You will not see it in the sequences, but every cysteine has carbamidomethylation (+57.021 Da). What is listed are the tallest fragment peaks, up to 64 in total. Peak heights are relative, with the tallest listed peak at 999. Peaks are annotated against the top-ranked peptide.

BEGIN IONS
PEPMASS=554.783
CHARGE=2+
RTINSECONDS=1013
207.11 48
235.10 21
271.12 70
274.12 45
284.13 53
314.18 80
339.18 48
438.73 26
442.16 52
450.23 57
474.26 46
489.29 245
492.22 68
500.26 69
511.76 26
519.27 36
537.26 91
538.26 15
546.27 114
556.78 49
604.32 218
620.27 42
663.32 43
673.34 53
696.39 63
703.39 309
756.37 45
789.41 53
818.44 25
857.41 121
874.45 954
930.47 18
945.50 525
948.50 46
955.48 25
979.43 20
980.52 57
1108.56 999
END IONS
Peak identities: 489.29 = y3 +KWR; 604.32 = y4 +D; 703.39 = y5 +V; 874.45 = y7 +GN; 945.50 = y8 +A; 235.10 = b2 +YA; 620.27 = b6; 274.12 = b3-H2O; 207.11 = a2; 546.27 = precursor-NH3++; 1108.56 = precursor
Best hit: YAGNVDKWR, almost certain, 99%
Molecular formula: C50H73N15O14
Monoisotopic mass: 1107.5461 Da
Share of listed intensity explained: 72%
Bond coverage: 5 of 8
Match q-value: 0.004
Protein: RagB/SusD domain protein (Fjoh_2044, A5FI96)
Residues: 209-217
Taxon: Flavobacterium johnsoniae
Neutral mass: 1107.551 Da
Order not shown by the fragments: G3-N4, K7-R9

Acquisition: The specimen is from Flavobacterium johnsoniae. Digestion of the proteins employed trypsin. What were the spectra measured on? timsTOF Pro.